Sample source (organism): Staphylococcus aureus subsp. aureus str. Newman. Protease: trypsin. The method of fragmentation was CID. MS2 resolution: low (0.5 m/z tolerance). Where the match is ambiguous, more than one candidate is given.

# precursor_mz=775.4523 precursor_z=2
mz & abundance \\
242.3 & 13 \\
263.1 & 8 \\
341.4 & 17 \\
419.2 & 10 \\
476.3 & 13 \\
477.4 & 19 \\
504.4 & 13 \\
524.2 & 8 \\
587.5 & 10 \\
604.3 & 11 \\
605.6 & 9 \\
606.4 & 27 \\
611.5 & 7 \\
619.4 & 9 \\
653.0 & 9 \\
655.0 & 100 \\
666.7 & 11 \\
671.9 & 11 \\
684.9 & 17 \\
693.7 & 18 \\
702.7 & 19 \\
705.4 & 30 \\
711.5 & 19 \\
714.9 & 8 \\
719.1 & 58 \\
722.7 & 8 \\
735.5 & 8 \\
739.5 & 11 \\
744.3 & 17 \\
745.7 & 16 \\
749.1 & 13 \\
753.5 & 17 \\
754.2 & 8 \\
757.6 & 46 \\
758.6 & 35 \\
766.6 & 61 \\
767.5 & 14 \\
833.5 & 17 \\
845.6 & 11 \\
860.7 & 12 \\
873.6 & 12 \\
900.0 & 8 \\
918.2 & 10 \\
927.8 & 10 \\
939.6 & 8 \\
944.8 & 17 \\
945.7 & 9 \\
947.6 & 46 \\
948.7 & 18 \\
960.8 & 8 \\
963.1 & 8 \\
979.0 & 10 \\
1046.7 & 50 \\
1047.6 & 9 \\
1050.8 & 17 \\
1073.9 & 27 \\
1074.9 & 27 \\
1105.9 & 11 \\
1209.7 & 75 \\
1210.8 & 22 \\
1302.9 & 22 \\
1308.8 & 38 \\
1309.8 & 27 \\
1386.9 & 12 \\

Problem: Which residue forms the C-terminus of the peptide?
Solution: Residue: lysine (K).

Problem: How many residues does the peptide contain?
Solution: Residue count: 13.

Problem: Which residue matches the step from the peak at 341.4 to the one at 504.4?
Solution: The gap comes to 163.0. The residue that fits is tyrosine (Y), residue mass 163.1.

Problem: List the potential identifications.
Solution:
#1 IKVYVNKVEQTTK - confident

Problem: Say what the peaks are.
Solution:
  242.3 b2
  341.4 b3
  476.3 a4
  477.4 y4
  504.4 b4
  524.2 y9^2
  605.6 y10^2
  606.4 y5
  655.0 y11^2
  702.7 b12^2
  705.4 y6
  719.1 y12^2
  766.6 precursor-H2O^2
  833.5 y7
  845.6 b7
  944.8 b8
  945.7 b8 iso1
  947.6 y8
  948.7 y8 iso1
  1046.7 y9
  1047.6 y9 iso1
  1073.9 b9
  1209.7 y10
  1210.8 y10 iso1
  1302.9 b11
  1308.8 y11
  1309.8 y11 iso1
  1386.9 b12-NH3

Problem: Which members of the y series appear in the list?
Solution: y4, y5, y6, y7, y8, y9, y10, y11 and y12.

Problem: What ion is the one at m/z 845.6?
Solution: You are looking at b7 at m/z 845.6, which corresponds to the first 7 residues (IKVYVNK), charge 1+.